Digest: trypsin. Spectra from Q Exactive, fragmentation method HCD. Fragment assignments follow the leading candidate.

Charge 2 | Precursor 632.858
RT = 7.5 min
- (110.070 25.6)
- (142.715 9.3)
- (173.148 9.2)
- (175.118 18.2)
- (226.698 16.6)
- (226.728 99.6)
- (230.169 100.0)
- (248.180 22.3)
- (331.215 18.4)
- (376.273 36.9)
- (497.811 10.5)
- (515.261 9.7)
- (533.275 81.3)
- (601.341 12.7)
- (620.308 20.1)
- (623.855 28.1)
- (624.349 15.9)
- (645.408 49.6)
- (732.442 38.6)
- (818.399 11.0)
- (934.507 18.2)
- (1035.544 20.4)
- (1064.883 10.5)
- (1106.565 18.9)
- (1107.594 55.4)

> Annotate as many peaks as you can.
376.27 = y1; 645.41 = y4; 732.44 = y5; 934.51 = y7; 331.22 = b1; 533.28 = b3; 620.31 = b4; 818.40 = b6; 515.26 = b3-18; 623.86 = precursor-18(2+); 624.35 = precursor-17(2+); 230.17 = tag ion

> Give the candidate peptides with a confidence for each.
[TMT6plex]-TSDSPTAK[TMT6plex]
ID confidence: 0.99
Alternative assignments: none in contention